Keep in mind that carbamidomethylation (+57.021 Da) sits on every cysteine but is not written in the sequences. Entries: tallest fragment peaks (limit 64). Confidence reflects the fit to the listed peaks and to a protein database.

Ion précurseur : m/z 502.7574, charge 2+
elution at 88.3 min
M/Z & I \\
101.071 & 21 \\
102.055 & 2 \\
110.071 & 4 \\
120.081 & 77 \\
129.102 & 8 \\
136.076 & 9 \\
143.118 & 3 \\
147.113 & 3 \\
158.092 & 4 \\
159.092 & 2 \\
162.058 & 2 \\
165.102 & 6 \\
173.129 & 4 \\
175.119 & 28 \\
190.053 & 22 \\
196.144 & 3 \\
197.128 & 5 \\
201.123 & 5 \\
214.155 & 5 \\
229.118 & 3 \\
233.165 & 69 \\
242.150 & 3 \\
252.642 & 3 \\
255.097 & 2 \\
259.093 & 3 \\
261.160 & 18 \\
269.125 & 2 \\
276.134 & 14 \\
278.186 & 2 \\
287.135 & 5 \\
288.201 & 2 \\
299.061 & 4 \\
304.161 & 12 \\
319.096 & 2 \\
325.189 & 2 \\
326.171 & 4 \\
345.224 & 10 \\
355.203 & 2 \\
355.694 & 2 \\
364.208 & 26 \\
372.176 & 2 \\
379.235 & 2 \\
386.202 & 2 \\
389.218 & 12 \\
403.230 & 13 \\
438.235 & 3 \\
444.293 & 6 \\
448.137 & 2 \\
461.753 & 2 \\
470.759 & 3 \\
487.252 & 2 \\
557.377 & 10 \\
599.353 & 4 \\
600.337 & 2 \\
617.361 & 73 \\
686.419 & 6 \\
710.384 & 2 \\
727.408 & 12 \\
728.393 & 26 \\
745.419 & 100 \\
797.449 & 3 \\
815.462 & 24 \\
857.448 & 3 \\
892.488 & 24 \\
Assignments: 175.119: y1 +R; 288.201: y2 +L; 345.224: y3 +G; 444.293: y4 +V; 557.377: y5 +L; 686.419: y6 +E; 815.462: y7 +E; 190.053: b1 +[Acetyl]-M[Oxidation]; 319.096: b2 +E; 448.137: b3 +E; 158.092: y1-NH3; 797.449: y7-H2O; 255.097: b2-CH4SO; 162.058: a1; 470.759: parent-CH4SO++; 102.055: immonium E
Proposed peptide: [Acetyl]-M[Oxidation]EELVGLR
Confidence: near certain, 99%
PTMs: acetylation on the N-terminus and oxidation on M1
Error: -0.6 ppm
Matched intensity: 18%
Bond coverage: 7 of 7
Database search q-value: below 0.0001
Precursor neutral mass: 1003.500 Da
Order not fixed by the main ion series: none
Looks chimeric with: LFQLTVER, charge 2, m/z 503.29; its peaks: 261.160: b2; 304.161: y2; 389.218: b3; 403.230: y3; 617.361: y5; 745.419: y6; 892.488: y7

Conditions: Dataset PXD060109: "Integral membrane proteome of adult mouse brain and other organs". Derived from Mus musculus. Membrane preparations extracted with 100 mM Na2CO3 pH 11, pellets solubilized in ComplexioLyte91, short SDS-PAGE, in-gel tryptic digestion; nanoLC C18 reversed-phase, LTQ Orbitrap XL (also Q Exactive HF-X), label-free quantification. The sample: genotype: wild type; material: kidney; extract: integral membrane fraction (carbonate-extracted); time: adult. Proteins were proteolysed with trypsin.